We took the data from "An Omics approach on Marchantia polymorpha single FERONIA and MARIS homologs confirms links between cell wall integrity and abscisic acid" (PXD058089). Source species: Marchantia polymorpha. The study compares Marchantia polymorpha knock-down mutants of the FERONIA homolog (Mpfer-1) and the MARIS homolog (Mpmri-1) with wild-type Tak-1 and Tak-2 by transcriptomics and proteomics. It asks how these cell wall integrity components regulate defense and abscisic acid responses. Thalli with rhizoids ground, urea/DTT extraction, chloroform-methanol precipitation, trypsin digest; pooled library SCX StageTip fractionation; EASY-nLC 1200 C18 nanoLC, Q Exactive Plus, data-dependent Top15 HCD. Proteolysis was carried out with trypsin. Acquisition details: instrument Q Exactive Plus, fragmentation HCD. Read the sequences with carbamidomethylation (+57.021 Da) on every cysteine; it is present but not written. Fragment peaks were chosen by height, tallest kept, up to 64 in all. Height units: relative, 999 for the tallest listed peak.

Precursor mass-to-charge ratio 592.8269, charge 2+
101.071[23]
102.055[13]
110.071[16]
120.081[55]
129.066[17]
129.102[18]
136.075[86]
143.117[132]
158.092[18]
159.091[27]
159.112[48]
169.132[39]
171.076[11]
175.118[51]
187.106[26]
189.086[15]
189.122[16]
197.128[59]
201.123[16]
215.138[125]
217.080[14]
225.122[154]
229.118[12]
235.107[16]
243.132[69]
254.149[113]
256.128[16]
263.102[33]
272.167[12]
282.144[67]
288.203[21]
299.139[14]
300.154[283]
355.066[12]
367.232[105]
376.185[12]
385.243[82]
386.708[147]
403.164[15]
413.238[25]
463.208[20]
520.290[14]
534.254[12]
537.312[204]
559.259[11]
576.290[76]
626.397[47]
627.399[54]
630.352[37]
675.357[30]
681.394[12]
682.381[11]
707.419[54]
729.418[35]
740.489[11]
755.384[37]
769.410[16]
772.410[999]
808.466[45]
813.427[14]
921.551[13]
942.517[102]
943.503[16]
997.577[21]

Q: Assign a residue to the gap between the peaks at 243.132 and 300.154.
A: The separation is 57.022, consistent with glycine (G) at residue mass 57.021.

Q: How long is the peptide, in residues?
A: Its length is 10 residues.

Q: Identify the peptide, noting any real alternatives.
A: ELGIPVLCQR - very high, 99%

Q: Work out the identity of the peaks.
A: imm Q (101.071), a1 (102.055), y1-17 (158.092), internal-PV-28 (169.132), y1 (175.118), internal-PV (197.128), a2 (215.138), b2-18 (225.122), b2 (243.132), b3-18 (282.144), b3 (300.154), internal-GIPV (367.232), a4 (385.243), y6^2+ (386.708), b4 (413.238), y3 (463.208), y4-17 (559.259), y4 (576.290), y5 (675.357), y6-17 (755.384), y6 (772.410), y8 (942.517)

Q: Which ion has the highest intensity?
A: The peak at m/z 772.410 is the ion y6, which here means the last 6 residues (PVLCQR), charge 1+.

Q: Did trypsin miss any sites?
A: Missed sites: 0.